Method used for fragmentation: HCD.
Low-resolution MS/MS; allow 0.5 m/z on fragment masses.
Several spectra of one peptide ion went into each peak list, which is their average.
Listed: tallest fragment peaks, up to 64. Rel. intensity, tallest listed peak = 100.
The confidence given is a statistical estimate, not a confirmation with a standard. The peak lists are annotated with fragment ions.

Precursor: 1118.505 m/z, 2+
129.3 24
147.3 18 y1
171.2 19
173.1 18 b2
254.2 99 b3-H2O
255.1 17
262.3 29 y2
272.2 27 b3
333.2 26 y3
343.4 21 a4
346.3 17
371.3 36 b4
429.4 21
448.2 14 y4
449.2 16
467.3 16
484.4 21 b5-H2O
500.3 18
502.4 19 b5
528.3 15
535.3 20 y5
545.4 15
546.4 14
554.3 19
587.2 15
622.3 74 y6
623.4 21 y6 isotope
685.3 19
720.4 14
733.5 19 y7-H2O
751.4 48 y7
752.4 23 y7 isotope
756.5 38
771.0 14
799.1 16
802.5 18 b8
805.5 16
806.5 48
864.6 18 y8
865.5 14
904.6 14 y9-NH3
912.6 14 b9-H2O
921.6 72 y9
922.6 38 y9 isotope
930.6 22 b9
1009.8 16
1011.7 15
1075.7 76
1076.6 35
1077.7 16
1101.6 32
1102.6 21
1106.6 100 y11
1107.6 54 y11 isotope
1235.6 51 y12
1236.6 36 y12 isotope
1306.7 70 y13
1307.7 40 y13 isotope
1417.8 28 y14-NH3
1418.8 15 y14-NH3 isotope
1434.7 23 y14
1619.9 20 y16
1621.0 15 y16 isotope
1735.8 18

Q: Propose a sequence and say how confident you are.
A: ATVVMDGQQAEGQGLESSDADK (0.99)